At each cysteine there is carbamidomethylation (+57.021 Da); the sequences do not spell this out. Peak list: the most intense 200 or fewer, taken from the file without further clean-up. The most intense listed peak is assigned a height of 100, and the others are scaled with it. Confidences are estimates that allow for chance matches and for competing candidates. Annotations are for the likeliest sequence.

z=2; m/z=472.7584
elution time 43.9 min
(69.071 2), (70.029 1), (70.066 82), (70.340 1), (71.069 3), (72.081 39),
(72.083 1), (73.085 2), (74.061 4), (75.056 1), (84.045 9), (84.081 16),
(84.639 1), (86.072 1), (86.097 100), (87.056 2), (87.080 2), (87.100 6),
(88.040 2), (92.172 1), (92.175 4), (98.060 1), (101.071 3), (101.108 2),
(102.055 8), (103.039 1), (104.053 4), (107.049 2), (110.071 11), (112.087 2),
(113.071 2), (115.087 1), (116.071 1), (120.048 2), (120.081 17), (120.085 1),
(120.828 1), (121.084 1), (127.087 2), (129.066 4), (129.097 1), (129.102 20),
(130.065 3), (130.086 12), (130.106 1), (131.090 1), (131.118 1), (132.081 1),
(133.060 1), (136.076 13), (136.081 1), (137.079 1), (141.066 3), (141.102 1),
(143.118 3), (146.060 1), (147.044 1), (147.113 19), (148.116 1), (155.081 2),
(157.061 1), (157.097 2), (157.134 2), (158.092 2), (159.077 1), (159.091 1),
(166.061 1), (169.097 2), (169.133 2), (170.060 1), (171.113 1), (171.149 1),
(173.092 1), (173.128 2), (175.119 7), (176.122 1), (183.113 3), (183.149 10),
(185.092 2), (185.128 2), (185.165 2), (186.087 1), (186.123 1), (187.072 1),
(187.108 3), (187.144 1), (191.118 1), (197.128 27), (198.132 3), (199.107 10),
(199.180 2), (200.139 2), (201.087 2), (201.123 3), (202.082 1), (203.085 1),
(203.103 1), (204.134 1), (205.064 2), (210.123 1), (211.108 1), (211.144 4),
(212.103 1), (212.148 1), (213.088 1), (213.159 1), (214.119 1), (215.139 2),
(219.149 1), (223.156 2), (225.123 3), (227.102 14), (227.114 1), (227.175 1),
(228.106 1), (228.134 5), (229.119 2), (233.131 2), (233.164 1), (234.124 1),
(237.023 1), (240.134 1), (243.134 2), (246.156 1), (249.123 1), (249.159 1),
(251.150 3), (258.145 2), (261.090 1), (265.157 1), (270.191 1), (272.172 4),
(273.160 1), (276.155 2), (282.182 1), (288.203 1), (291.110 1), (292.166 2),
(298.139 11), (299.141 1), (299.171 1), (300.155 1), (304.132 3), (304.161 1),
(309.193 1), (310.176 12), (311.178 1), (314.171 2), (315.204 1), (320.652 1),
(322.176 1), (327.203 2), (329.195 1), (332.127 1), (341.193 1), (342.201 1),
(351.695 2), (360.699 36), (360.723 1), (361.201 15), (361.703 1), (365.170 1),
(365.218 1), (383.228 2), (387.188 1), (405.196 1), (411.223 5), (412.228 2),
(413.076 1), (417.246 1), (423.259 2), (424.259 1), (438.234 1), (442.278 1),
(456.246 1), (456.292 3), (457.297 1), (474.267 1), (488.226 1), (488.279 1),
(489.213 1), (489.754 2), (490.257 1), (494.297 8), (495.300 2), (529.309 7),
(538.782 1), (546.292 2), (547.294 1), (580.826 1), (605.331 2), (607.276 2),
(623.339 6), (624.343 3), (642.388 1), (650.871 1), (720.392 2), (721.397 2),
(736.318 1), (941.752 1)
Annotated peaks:
- 70.066: Imm-P
- 71.069: Imm-P isotope
- 84.045: a1
- 84.081: Imm-K-NH3
- 86.097: Imm-L/I
- 87.100: Imm-L/I isotope
- 101.071: Imm-Q
- 101.108: Imm-K
- 102.055: Imm-E
- 129.102: y1-H2O
- 130.086: y1-NH3
- 130.106: y1-H2O isotope
- 131.090: y1-NH3 isotope
- 136.076: Imm-Y
- 137.079: Imm-Y isotope
- 147.113: y1
- 148.116: y1 isotope
- 157.134: int AL-CO
- 173.092: int EA-CO
- 183.149: int LP-CO
- 185.128: int AL
- 197.128: a2
- 198.132: a2 isotope
- 199.107: int PE-CO
- 201.087: int EA
- 211.144: int LP
- 212.148: int LP isotope
- 225.123: b2
- 227.102: int PE
- 228.106: int PE isotope
- 292.166: y2-H2O
- 298.139: int PEA
- 299.141: int PEA isotope
- 310.176: y2
- 311.178: y2 isotope
- 314.171: int EAL
- 322.176: b3
- 351.695: y6-H2O++
- 360.699: y6++
- 361.201: y6++ isotope
- 361.703: y6++ 2nd isotope
- 411.223: int LPEA
- 412.228: int LPEA isotope
- 417.246: y7++
- 423.259: y3
- 424.259: y3 isotope
- 494.297: y4
- 495.300: y4 isotope
- 605.331: y5-H2O
- 623.339: y5
- 624.343: y5 isotope
- 720.392: y6
- 721.397: y6 isotope
Proposed peptides: {"[Gln->pyro-Glu]-QLPEALYK": "high, 99%"}
Molecular formula: C45H69N9O13; Calculated monoisotopic mass: 943.5015 Da; Precursor mass error: +0.8 ppm; Cleavages seen: 7 of 7; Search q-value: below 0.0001; Protein's organism: Aliivibrio salmonicida; Neutral mass: 943.502 Da; Residues the ladder does not order: none

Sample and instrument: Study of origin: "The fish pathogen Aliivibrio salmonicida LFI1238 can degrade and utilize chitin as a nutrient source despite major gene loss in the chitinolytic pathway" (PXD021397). In terms of species, the sample is from Aliivibrio salmonicida LFI1238. Digested with trypsin. The spectra come from Q Exactive, and fragmentation was by HCD.